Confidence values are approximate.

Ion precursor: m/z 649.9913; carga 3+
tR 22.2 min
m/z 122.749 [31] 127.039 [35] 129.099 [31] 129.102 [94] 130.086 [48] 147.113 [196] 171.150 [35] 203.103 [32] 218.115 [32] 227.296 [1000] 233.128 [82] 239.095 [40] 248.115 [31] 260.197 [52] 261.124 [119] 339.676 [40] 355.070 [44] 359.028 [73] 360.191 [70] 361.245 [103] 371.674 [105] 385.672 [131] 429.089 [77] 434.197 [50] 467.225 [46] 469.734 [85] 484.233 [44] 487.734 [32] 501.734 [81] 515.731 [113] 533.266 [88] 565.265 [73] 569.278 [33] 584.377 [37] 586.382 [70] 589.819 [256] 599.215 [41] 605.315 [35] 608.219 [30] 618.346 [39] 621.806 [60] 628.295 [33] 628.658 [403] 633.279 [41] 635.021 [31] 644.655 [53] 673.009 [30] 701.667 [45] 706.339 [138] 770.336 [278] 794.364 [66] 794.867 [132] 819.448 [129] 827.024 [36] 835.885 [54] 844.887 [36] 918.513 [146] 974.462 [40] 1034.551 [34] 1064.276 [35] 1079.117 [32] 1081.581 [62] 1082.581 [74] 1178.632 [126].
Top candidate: NM[+15.9949]RSQHPYVLTEDTLK
Assignment confidence: 0.99
Elemental formula: C83H134N24O28S
Mass error: +0.0 ppm
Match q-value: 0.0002
Protein: Collagen alpha-3(VI) chain (COL6A3, P12111)
Protein's organism: Homo sapiens
Assignments:
129.102	y1-H2O
130.086	y1-NH3
147.113	y1
260.197	y2
360.191	internal-PYV
361.245	y3
385.672	b6²⁺
434.197	b7²⁺
515.731	b8²⁺
565.265	b9²⁺
569.278	b5-CH4SO
589.819	y10²⁺
605.315	y5
621.806	b10²⁺
628.658	precursor-CH4SO³⁺
633.279	b5
706.339	b6-CH4SO
770.336	b6
794.364	b13²⁺
819.448	y7
835.885	b14-H2O²⁺
844.887	b14²⁺
918.513	y8
1081.581	y9
1082.581	y9 M+1
1178.632	y10

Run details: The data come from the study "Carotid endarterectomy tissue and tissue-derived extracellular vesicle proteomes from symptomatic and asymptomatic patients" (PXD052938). The sample was obtained from Homo sapiens. Enzymatic digestion was performed using trypsin. The instrument in this experiment was Orbitrap Exploris 480; ions were fragmented by HCD.